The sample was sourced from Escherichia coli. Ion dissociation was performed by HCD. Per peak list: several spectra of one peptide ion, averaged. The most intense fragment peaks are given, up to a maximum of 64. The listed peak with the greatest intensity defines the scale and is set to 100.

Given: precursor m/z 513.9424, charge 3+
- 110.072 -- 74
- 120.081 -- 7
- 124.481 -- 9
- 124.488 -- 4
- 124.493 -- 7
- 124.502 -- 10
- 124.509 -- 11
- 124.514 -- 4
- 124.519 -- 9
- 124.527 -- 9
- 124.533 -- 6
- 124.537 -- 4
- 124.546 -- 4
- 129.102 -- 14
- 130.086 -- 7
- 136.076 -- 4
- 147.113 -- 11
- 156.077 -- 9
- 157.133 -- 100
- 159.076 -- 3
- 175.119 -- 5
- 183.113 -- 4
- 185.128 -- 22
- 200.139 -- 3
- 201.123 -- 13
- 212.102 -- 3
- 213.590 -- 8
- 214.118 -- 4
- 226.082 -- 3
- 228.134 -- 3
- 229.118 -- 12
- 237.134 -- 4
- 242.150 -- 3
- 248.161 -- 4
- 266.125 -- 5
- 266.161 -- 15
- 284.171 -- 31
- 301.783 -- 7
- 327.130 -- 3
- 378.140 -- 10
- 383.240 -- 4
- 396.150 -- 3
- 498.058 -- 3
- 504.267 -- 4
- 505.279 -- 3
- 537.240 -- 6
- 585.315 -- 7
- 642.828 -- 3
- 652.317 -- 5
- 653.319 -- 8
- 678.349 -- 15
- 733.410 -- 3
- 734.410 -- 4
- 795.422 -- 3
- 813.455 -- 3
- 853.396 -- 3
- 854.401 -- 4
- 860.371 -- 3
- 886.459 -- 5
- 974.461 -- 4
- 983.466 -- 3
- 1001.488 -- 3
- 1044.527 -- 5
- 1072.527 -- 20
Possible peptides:
* AIAN[Deamidated]DRDSVTLVHK - 99%
PTMs: deamidation on N4
Bonds covered: 6 of 13
Source protein: Isocitrate dehydrogenase [NADP] (icd, P08200)
Protein positions: 217-230
Taxon: Escherichia coli
Order taken from the database: A1-I2, D5-L11
Peak assignments:
110.07,Imm-H
129.10,y1-H2O
130.09,y1-NH3
147.11,y1
157.13,a2
183.11,int VT-H2O
185.13,b2
201.12,int VT
237.13,int VH
266.16,y2-H2O
284.17,y2
383.24,y3
585.32,y10²⁺
642.83,y11²⁺
678.35,y12²⁺